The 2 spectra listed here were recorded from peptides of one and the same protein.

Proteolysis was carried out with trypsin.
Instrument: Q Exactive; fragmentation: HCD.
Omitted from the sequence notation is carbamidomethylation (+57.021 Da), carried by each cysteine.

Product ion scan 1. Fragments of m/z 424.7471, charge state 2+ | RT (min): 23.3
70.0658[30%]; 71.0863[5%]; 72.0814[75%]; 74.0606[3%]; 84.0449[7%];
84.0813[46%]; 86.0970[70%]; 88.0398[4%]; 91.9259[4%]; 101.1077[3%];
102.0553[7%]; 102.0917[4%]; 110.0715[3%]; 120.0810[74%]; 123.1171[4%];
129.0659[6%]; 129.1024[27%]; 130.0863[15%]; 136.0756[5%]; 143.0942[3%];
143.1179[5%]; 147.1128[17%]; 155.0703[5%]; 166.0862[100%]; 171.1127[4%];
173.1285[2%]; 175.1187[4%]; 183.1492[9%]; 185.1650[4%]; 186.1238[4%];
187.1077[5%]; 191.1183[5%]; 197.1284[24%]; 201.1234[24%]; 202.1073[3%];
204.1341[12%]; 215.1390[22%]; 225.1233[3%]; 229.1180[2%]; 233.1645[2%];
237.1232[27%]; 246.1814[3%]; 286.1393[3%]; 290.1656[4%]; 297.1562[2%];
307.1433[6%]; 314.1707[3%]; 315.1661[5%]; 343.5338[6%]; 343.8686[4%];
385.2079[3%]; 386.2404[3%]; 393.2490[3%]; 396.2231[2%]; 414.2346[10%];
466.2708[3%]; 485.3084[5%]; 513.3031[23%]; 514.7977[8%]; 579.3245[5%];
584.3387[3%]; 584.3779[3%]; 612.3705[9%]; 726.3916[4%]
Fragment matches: 166.0862 y(1), 72.0814 immonium V, 120.0810 immonium F, 84.0813 immonium K-NH3, 237.1232 y(2), 513.3031 b(5), 414.2346 b(4), 612.3705 b(6), 485.3084 a(5), 315.1661 b(3), 143.1179 VA-CO internal, 171.1127 VA internal, 88.0398 immonium D, 385.2079 ADVV internal, 584.3779 a(6), 101.1077 a(1), 286.1393 ADV internal, 314.1707 DVV internal, 386.2404 a(4), 396.2231 b(4)-H2O, 297.1562 b(3)-H2O
Peptide matches: {"KADVVVAF": "98%"}

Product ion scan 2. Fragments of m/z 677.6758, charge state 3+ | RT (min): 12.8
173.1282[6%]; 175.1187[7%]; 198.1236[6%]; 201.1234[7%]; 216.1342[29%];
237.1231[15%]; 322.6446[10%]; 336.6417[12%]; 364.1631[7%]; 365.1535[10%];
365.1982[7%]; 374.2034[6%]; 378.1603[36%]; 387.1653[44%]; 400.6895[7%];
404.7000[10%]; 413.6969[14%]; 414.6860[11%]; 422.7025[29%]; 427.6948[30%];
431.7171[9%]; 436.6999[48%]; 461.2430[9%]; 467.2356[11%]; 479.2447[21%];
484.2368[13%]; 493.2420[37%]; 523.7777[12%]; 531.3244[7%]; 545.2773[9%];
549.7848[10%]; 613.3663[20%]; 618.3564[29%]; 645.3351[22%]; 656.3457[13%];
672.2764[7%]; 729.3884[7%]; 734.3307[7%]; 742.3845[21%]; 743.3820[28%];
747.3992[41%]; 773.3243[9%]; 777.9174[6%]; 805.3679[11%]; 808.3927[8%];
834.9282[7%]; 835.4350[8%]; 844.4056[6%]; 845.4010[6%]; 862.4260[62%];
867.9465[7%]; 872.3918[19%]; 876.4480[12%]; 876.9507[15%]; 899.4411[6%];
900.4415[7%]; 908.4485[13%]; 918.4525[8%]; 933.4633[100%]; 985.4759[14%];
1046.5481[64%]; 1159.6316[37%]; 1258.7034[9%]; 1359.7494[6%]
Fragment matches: 933.4633 y(8), 1046.5481 y(9), 862.4260 y(7), 436.6999 b(8)²⁺, 387.1653 b(7)²⁺, 747.3992 y(6), 493.2420 b(9)²⁺, 1159.6316 y(10), 378.1603 b(7)-H2O²⁺, 427.6948 b(8)-H2O²⁺, 618.3564 y(5), 216.1342 b(2), 872.3918 b(8), 876.9507 b(16)-H2O²⁺ isotope, 985.4759 b(9), 484.2368 b(9)-H2O²⁺, 908.4485 y(16)²⁺, 656.3457 precursor-CH4SO³⁺, 336.6417 b(6)²⁺, 876.4480 b(16)-H2O²⁺, 523.7777 y(9)²⁺, 467.2356 y(8)²⁺, 549.7848 b(10)²⁺, 1258.7034 y(11), 773.3243 b(7), 431.7171 y(7)²⁺, 835.4350 y(15)²⁺ isotope, 808.3927 b(8)-CH4SO, 729.3884 y(6)-H2O, 834.9282 y(15)²⁺, 531.3244 y(4), 672.2764 b(6), 201.1234 TV internal, 365.1982 y(6)-H2O²⁺, 1359.7494 y(12), 374.2034 y(6)²⁺, 845.4010 y(7)-NH3, 899.4411 y(16)-H2O²⁺, 173.1282 TV-CO internal, 198.1236 b(2)-H2O
Peptide matches: {"SKM(+15.99)N(+0.98)GHTVILADESLRDK": "85%"}

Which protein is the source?
Pyruvate:ferredoxin oxidoreductase and related 2-oxoacid:ferredoxin oxidoreductases, gamma subunit (porG, B5Y9E1, Coprothermobacter proteolyticus).

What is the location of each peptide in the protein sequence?
KADVVVAF (66-73), SKMNGHTVILADESLRDK (83-100).

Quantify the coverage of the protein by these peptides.
Covered: 26 of 177 residues = 15%.